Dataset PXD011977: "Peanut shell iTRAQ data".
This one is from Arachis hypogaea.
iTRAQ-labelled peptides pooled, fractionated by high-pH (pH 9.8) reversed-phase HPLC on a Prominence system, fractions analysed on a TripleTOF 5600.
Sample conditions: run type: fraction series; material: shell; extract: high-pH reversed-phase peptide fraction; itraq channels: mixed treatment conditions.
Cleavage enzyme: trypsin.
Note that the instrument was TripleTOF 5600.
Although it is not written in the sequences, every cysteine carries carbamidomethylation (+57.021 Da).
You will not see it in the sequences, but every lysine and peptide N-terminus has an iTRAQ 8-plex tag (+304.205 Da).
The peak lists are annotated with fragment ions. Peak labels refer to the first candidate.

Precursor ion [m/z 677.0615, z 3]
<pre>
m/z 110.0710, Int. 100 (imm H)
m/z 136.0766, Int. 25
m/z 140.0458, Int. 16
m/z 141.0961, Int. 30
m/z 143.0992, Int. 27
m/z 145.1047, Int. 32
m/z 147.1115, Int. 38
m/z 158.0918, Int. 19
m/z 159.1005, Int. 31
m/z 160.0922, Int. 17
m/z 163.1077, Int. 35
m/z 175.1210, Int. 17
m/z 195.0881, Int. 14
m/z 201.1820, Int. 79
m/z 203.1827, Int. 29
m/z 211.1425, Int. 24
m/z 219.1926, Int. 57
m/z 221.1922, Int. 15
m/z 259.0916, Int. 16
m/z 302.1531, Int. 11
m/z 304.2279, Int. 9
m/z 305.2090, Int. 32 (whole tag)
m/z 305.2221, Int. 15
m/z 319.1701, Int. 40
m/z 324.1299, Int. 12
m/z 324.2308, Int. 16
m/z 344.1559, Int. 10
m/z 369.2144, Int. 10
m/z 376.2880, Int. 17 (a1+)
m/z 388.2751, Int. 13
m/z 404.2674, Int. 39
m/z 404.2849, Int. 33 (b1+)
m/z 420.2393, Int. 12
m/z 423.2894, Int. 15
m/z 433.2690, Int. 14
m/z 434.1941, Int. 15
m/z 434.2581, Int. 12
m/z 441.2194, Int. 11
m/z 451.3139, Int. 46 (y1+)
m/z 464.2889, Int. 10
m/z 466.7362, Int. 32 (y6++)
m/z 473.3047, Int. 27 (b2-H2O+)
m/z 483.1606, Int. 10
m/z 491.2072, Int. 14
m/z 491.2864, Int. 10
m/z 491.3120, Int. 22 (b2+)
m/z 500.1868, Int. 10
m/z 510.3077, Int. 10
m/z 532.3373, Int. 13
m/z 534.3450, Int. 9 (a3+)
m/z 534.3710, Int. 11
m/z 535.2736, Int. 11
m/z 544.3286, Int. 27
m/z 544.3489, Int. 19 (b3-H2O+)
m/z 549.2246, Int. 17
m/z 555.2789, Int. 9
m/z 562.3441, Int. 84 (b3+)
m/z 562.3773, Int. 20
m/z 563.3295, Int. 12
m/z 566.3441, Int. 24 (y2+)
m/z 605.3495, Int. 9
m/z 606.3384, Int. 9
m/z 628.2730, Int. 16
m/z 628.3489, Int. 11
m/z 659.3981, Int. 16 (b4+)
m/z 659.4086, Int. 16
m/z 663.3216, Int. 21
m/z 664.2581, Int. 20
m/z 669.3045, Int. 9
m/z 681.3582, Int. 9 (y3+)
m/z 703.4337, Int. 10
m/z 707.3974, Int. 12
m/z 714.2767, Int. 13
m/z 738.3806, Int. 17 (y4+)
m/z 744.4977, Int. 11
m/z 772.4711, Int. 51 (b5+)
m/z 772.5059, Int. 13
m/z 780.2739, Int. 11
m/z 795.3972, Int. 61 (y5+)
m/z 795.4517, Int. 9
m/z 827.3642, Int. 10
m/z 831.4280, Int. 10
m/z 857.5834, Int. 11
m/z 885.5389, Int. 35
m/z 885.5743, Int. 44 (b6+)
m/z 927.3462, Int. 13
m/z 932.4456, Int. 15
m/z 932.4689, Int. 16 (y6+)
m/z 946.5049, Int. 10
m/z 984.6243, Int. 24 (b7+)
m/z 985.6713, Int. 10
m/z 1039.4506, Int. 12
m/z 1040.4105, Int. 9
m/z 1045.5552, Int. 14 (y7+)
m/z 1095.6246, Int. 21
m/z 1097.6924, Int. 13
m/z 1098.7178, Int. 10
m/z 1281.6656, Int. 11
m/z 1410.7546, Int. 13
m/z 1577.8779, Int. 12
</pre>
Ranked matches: {"VSAPLLVIHGGDDK": "99%"}
Mods: only the fixed ones | Calculated mass: 2028.1829 Da | Error: -10.0 ppm | Explained intensity: 34% | Backbone bonds with an ion: 13 of 13 | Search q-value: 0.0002
Probable co-eluting peptide: QDDKWEHDLFDDDDGSR [z=4] - y3+ 319.1701, y4+ 434.1941, y5+ 549.2246, b3+ 663.3216, b4+ 1095.6246